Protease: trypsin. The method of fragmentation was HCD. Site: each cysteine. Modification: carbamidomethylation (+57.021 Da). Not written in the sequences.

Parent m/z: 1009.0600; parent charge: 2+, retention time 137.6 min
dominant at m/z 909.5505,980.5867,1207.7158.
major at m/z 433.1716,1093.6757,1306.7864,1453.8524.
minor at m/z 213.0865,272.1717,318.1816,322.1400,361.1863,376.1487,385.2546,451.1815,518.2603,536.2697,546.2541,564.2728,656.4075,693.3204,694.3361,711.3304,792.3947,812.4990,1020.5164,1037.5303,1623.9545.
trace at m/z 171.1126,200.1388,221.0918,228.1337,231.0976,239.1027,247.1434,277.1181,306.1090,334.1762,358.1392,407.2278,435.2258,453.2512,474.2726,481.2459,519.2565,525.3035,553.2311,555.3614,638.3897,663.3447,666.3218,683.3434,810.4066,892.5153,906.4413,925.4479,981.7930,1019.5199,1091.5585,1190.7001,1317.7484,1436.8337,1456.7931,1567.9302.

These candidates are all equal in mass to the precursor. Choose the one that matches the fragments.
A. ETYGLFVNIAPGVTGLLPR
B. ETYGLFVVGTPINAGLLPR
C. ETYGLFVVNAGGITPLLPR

Choice A, ETYGLFVNIAPGVTGLLPR.

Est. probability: 99%
Labelled peaks:
| m/z | ion |
|---|---|
| 171.1126 | internal GL |
| 200.1388 | internal NI-CO |
| 213.0865 | b2-H2O |
| 221.0918 | internal YG |
| 228.1337 | internal NI |
| 231.0976 | b2 |
| 247.1434 | internal FV |
| 272.1717 | y2 |
| 318.1816 | internal GLF |
| 322.1400 | internal TYG |
| 334.1762 | internal YGL |
| 361.1863 | internal FVN |
| 376.1487 | b3-H2O |
| 385.2546 | y3 |
| 433.1716 | b4-H2O |
| 435.2258 | internal TYGL |
| 451.1815 | b4 |
| 474.2726 | internal LFVN |
| 481.2459 | internal YGLF |
| 525.3035 | internal PGVTGL |
| 536.2697 | a5 |
| 546.2541 | b5-H2O |
| 555.3614 | y5 |
| 564.2728 | b5 |
| 656.4075 | y6 |
| 683.3434 | a6 |
| 693.3204 | b6-H2O |
| 711.3304 | b6 |
| 792.3947 | b7-H2O |
| 810.4066 | b7 |
| 812.4990 | y8 |
| 892.5153 | y9-NH3 |
| 906.4413 | b8-H2O |
| 909.5505 | y9 |
| 980.5867 | y10 |
| 1019.5199 | b9-H2O |
| 1020.5164 | b9-H2O M+1 |
| 1037.5303 | b9 |
| 1093.6757 | y11 |
| 1190.7001 | y12-NH3 |
| 1207.7158 | y12 |
| 1306.7864 | y13 |
| 1436.8337 | y14-NH3 |
| 1453.8524 | y14 |
| 1623.9545 | y16 |